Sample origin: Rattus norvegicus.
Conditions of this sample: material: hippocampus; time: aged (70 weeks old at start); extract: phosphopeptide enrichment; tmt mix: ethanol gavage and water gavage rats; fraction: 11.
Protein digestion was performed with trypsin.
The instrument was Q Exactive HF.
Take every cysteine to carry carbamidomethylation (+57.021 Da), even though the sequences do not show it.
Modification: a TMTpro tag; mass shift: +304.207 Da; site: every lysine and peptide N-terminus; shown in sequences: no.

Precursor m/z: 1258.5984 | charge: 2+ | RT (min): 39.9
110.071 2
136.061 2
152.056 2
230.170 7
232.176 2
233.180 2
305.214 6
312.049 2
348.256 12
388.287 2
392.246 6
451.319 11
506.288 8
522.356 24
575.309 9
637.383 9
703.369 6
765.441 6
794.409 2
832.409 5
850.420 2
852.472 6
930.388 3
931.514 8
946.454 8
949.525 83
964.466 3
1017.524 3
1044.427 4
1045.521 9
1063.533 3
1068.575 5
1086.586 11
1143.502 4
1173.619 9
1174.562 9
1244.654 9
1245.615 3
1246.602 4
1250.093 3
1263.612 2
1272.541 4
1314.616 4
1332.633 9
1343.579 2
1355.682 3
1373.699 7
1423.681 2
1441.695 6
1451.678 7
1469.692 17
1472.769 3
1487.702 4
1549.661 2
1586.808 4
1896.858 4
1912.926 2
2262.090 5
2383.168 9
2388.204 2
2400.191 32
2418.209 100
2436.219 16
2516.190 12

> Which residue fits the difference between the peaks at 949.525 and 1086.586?
It works out to 137.061, which fits histidine (H) (residue mass 137.059).

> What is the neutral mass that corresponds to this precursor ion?
Using (m/z − 1.00728) × 2, the mass is 2515.182 Da.

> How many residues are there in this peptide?
17 residues in total.

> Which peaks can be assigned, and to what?
* 949.525 = y6
* 522.356 = y2
* 1469.692 = b11-H3PO4
* 2516.190 = precursor
* 451.319 = y1
* 1086.586 = y7
* 637.383 = y3
* 1045.521 = b7-H3PO4
* 575.309 = b3-H3PO4
* 1332.633 = b10-H3PO4
* 1244.654 = y9
* 1173.619 = y8
* 1174.562 = b8-H3PO4
* 931.514 = y6-H2O
* 506.288 = b2
* 946.454 = b6-H3PO4
* 1373.699 = y10
* 852.472 = y5
* 392.246 = b1
* 703.369 = b4-H3PO4
* 765.441 = y4
* 305.214 = tag ion
* 1068.575 = y7-H2O
* 832.409 = b5-H3PO4
* 1272.541 = b8
* 1044.427 = b6
* 1586.808 = y12
* 1896.858 = b15-H3PO4
* 1143.502 = b7
* 1472.769 = y11
* 1250.093 = precursor-NH3 2+
* 930.388 = b5
* 1355.682 = y10-H2O
* 110.071 = imm(H)
* 1912.926 = y15-H3PO4
* 1549.661 = b11-H2O
* 1343.579 = b9

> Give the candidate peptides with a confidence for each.
1. SNS(ph)QENVEASHPSQDAK	firm

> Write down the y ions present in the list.
y1, y2, y3, y4, y5, y6, y7, y8, y9, y10, y11 and y12.

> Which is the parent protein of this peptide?
Amyloid-beta A4 precursor protein-binding family A member 1 (Apba1, O35430), residues 568 to 584.